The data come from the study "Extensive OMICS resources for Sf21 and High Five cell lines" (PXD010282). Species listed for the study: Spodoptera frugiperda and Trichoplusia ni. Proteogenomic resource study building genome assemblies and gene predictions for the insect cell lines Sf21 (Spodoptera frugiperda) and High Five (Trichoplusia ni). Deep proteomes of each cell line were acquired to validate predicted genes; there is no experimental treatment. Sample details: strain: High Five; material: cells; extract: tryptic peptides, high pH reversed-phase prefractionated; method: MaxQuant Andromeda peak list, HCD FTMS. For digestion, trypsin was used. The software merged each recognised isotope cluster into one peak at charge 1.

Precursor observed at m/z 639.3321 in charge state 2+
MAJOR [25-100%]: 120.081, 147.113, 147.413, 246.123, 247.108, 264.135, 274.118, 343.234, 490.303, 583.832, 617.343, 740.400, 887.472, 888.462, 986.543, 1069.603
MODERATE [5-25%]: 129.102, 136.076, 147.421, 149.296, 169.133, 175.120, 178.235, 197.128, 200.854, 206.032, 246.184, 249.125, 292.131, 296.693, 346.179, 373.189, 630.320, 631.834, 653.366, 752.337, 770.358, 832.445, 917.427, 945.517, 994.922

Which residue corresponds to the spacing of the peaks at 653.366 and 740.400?
Between the peaks lies a gap of 87.034, matching serine (S), for which the residue mass is 87.032.

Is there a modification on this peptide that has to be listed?
No.

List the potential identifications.
QYVFSYFPVK
Reliability: 0.99

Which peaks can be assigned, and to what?
y1 (147.113) | y2 (246.184) | y3 (343.234) | y4 (490.303) | y5 (653.366) | y6 (740.400) | y7 (887.472) | y8 (986.543) | b2 (292.131) | y1-18 (129.102) | b2-18 (274.118) | b3-18 (373.189) | b6-18 (770.358) | b7-18 (917.427) | a2 (264.135) | prec-18^2+ (630.320) | int. PV-28 (169.133) | int. PV (197.128) | Imm-F (120.081) | Imm-Y (136.076)

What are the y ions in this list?
y1, y2, y3, y4, y5, y6, y7 and y8.

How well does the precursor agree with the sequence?
Compared with the calculated m/z (639.3319), the error amounts to +0.3 ppm.